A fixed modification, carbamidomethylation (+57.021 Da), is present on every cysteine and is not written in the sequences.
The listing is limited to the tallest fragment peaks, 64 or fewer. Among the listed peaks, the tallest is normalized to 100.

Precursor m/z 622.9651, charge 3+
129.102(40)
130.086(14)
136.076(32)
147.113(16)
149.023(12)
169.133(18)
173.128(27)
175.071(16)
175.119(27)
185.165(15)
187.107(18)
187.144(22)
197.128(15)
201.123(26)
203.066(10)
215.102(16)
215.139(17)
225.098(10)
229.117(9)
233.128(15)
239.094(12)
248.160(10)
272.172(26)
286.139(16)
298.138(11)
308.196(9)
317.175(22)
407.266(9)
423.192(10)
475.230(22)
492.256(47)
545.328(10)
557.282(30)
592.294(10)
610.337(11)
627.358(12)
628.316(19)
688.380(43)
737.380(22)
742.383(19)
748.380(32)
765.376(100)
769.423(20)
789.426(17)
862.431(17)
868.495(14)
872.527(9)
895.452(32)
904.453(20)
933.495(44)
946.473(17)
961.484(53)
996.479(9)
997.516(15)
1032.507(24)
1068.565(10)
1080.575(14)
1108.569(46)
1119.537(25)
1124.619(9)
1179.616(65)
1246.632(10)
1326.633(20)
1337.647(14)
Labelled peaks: 147.113 y1 +K, 248.160 y2 +T, 592.294 y5 +NET, 748.380 y7 +GV, 895.452 y8 +F, 1032.507 y9 +H, 1119.537 y10 +S, 1337.647 y12 +AF, 203.066 b2 +DS, 129.102 y1-18, 130.086 y1-17, 298.138 b3-18, 175.071 a2
Possible sequences:
1. DSIDVAFSHFGVNETTK: very high
PTMs: none | Monoisotopic mass: 1865.8796 Da | Error: -3.3 ppm | Backbone bonds with an ion: 9 of 16 | From protein: Rab GDP dissociation inhibitor (G4VC25) | Observed mass: 1865.873 Da

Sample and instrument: Biological source: Schistosoma mansoni. The sample: material: male posterior third (back end); time: adult, 45 days after mouse infection; sex: male. Proteins were cut into peptides with trypsin.